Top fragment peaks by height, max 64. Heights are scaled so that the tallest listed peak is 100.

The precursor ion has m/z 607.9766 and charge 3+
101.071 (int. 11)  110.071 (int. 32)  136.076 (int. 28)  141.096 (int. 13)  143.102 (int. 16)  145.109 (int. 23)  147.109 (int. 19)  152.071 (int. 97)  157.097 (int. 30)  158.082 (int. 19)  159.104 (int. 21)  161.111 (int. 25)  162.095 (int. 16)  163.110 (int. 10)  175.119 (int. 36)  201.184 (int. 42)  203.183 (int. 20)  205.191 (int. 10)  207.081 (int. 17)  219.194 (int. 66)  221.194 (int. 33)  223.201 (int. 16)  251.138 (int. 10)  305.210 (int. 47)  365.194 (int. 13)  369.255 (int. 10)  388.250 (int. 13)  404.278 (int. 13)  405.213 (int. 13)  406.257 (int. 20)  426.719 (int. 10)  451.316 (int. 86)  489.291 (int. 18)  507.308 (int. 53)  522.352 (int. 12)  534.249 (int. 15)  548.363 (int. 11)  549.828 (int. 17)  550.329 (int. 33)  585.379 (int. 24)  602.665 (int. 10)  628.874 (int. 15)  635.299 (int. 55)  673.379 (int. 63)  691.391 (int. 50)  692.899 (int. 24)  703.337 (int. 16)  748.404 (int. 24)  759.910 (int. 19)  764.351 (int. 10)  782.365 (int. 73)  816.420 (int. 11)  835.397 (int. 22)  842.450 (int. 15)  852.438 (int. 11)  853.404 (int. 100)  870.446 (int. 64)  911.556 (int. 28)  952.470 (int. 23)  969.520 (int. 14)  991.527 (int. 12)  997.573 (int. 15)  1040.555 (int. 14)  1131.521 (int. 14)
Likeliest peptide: none found

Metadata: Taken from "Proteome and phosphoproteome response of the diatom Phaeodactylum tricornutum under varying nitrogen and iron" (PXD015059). The sample material stems from Phaeodactylum tricornutum. The sample: material: cells. The peptides come from proteins digested with trypsin. The mass spectrometer used for acquisition was LTQ Orbitrap Velos.